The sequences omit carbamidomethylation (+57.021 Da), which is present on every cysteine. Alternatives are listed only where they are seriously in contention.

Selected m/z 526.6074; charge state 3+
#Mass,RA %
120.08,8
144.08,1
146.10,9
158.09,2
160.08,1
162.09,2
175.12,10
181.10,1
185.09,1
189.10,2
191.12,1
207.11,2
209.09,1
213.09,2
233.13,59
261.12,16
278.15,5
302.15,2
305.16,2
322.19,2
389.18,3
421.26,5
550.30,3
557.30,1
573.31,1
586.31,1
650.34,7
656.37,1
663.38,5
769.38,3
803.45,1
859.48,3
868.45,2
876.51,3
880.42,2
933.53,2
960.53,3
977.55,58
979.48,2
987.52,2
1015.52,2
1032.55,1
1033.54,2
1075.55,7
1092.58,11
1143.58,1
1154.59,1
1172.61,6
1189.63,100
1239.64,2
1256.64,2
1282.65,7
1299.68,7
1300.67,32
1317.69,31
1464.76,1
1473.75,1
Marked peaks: 1189.63: y10 | 233.13: a2 | 977.55: y8 | 1300.67: y11-NH3 | 1317.69: y11 | 261.12: b2 | 1092.58: y9 | 175.12: y1 | 120.08: imm. F | 1299.68: y11-H2O | 650.34: y11-H2O++ | 1075.55: y9-NH3 | 1172.61: y10-NH3 | 421.26: y3 | 663.38: y5 | 876.51: y7 | 859.48: y7-NH3 | 960.53: y8-NH3 | 389.18: b3 | 550.30: y4 | 305.16: y2-NH3 | 213.09: int(PD) | 322.19: y2 | 158.09: y1-NH3 | 586.31: y10-H2O++ | 1464.76: y12 | 185.09: int(PD-CO)
Peptide: [+26.0157]-SFQPDTGRIEVFR, probability 80%; alternatively anything else, probability 20%

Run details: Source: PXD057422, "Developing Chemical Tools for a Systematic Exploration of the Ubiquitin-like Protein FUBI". Sampled organism(s): Homo sapiens. Experimental condition: strain: HEK293T; material: cell lysate pulldown; extract: neutravidin affinity pulldown. Protease for the digest: trypsin. The data come from Orbitrap Exploris 480. Processing: isotope clusters collapsed and converted to charge 1; other peaks left as measured.